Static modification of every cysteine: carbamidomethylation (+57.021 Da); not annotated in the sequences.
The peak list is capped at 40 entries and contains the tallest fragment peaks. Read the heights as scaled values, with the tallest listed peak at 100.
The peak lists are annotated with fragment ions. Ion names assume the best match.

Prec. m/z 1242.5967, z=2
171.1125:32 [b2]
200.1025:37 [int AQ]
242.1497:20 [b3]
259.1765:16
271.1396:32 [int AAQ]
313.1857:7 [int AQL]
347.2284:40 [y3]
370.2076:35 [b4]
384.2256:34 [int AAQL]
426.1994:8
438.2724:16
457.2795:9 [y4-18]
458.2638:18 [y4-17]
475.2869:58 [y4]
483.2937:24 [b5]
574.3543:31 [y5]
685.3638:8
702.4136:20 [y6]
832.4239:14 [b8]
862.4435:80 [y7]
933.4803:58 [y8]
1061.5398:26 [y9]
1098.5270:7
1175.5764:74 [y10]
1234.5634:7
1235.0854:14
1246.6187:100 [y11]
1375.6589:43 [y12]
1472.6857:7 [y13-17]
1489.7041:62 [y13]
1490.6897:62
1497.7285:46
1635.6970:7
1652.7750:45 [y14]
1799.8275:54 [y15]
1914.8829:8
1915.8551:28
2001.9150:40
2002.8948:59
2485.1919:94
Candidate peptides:
1. VAAQLSDFYNEANQACQVQTVK - 99%
Molecular formula: C106H166N30O37S | Theoretical neutral mass: 2483.1751 Da | Explained intensity: 69% | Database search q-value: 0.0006 | Organism: Nematostella vectensis

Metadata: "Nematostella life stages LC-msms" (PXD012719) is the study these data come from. Sample source (organism): Nematostella vectensis. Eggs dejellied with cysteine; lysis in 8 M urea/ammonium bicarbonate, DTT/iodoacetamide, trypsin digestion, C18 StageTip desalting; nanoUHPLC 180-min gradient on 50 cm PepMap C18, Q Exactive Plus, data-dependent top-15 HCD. Proteins were cut into peptides with trypsin. Multiply charged fragments may be listed at their singly charged m/z, since the data were charge-deconvoluted.